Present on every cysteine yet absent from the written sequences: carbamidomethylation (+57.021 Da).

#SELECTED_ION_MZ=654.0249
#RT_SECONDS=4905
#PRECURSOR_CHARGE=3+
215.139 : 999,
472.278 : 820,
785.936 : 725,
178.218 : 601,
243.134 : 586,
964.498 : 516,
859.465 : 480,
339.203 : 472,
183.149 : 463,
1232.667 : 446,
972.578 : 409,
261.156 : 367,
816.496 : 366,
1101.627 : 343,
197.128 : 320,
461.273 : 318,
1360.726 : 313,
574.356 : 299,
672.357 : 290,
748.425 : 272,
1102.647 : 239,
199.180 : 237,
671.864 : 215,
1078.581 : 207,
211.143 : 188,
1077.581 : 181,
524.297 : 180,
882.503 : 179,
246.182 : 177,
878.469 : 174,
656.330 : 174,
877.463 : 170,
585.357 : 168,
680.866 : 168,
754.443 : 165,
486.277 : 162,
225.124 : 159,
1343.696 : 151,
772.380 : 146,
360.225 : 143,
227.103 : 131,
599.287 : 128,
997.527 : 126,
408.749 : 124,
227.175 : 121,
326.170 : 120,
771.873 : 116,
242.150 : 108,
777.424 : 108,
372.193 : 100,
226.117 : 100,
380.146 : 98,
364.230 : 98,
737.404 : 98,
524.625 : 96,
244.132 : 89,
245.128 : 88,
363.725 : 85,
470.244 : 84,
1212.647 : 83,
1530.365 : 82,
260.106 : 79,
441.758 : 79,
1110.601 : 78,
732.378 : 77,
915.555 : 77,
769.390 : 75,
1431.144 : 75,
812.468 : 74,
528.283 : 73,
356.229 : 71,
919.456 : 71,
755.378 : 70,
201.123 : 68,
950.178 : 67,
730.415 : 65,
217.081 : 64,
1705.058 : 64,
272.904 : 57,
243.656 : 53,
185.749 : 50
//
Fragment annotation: y2 261.156, y3 360.225, y4 461.273, y5 574.356, y6 816.496, y6^2 408.749, y7 915.555, y8 972.578, y9 1101.627, y10 1232.667, y11 1360.726, y11^2 680.866, y12^2 737.404, y13^2 785.936, y14^2 859.465, b2 243.134, y2-NH3 244.132, y11-NH3 1343.696, y11-H2O^2 671.864, y11-NH3^2 672.357, y13-NH3^2 777.424, b2-H2O 225.124, b3-H2O 372.193, a2 215.139, int. PI-CO 183.149, int. TV 201.123, int. PI 211.143, int. IQ 242.150, int. FP 245.128, int. QM 260.106, int. PIQ 339.203, int. K(+114.04)L 356.229, int. PIQM 470.244, int. PIQME 599.287
Sequences that fit:
- ELFPIQMEGVK(+114.04)LTVNK | 99%
Modifications: a diglycine remnant of ubiquitin on K11 | Monoisotopic mass: 1959.0499 Da | Bonds covered: 13 of 15 | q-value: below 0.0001 | Taxon: Homo sapiens | Observed mass: 1959.053 Da

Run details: Biological source: Homo sapiens. Conditions of this sample: strain: HEK293T; material: cells; genotype: mysterin RING finger mutant (H4014N) overexpression; extract: K-ε-GG ubiquitin remnant peptide enrichment. Proteolysis was carried out with trypsin. The fragmentation method was HCD, and the measurements were made on Orbitrap Fusion Lumos.